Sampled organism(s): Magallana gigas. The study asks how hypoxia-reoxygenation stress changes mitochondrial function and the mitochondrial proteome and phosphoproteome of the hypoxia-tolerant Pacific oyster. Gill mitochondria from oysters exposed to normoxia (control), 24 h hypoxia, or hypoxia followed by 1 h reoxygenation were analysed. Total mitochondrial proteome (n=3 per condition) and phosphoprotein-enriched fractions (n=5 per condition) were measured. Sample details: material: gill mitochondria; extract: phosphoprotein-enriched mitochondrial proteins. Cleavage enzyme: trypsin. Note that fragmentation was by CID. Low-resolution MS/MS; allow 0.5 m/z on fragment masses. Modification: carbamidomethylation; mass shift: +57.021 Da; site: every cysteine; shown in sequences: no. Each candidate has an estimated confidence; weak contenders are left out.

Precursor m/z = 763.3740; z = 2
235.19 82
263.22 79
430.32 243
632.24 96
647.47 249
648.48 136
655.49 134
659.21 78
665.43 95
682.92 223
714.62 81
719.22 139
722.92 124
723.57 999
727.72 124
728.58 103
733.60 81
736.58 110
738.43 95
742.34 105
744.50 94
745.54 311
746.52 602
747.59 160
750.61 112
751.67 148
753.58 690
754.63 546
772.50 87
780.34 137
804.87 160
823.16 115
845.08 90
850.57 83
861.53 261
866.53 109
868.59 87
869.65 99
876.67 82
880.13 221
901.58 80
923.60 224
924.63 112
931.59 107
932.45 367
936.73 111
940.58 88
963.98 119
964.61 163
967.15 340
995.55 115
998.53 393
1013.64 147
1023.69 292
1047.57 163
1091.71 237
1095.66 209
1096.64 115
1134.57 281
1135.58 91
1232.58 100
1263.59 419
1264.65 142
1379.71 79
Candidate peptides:
  YVESDADPELLFK: 99%
PTMs: none; Monoisotopic mass: 1524.7348 Da; Error: -0.9 ppm; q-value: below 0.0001
Matched peaks: a2 at 235.19, b2 at 263.22, b6 at 665.43, y6 at 746.52, y6 isotope at 747.59, b7 at 780.34, y7 at 861.53, y8 at 932.45, y9 at 1047.57, y10 at 1134.57, y10 isotope at 1135.58, b11 at 1232.58, y11 at 1263.59, y11 isotope at 1264.65, b12 at 1379.71